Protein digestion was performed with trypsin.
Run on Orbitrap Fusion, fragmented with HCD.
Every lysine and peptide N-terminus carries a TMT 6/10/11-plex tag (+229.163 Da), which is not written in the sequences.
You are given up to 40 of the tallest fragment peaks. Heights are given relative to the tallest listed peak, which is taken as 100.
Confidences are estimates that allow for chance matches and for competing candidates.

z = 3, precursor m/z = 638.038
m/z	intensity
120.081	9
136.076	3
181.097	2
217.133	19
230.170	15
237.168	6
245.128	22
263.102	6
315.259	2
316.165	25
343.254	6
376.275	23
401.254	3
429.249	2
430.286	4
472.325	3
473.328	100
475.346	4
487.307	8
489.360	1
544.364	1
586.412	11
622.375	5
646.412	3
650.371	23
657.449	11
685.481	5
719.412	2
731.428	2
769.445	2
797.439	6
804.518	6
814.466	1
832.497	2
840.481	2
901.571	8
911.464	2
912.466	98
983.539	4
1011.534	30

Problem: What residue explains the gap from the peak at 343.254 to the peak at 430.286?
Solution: The residue matching the gap of 87.032 is serine (S), residue mass 87.032.

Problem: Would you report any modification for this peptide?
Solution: No reportable modification.

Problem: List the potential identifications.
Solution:
* LSGYFDVPFALPK, probability 99%

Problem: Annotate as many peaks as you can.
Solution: 473.328 (y(2)); 912.466 (b(6)); 1011.534 (b(7)); 316.165 (int. PFA); 376.275 (y(1)); 650.371 (b(4)); 245.128 (int. PF); 217.133 (int. PF-CO); 230.170 (whole tag); 586.412 (y(3)); 657.449 (y(4)); 120.081 (Imm-F); 901.571 (y(6)); 487.307 (b(3)); 237.168 (y(2)++); 797.439 (b(5)); 343.254 (b(1)); 263.102 (int. FD); 804.518 (y(5)); 622.375 (a(4)); 983.539 (a(7)); 430.286 (b(2)); 136.076 (Imm-Y); 315.259 (a(1)); 429.249 (int. PFAL); 769.445 (a(5))

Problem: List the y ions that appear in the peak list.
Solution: y1, y2, y3, y4, y5 and y6.